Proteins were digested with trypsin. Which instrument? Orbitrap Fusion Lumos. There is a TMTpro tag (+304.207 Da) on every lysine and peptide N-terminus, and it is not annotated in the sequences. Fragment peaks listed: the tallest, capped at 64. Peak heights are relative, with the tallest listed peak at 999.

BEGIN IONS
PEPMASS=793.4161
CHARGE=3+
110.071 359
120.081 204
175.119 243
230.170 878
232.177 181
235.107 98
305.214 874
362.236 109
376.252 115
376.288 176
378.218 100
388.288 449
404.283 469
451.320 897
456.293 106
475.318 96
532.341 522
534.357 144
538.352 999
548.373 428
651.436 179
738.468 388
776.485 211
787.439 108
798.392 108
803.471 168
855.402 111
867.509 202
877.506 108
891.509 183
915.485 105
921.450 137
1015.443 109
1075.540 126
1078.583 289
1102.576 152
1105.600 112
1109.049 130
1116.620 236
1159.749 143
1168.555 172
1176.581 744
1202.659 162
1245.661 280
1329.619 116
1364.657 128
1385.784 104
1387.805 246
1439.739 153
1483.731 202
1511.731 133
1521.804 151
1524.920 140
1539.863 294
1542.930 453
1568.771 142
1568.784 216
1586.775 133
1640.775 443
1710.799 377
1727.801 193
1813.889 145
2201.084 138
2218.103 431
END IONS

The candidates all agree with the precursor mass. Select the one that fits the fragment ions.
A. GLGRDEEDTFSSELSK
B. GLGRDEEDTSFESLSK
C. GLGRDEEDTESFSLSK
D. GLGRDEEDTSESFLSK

Select B (GLGRDEEDTSFESLSK). b and y ions with a match: 12 for A, 15 for B, 12 for C and 11 for D.

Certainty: 99%
Ions assigned:
120.081: imm F
305.214: whole tag
362.236: b1
451.320: y1
475.318: b2
532.341: b3
538.352: y2
651.436: y3
738.468: y4
803.471: b5
855.402: b13-H2O^2
867.509: y5
915.485: b6-NH3
1176.581: b8
1202.659: y8
1364.657: b10
1483.731: a11
1511.731: b11
1640.775: b12
1727.801: b13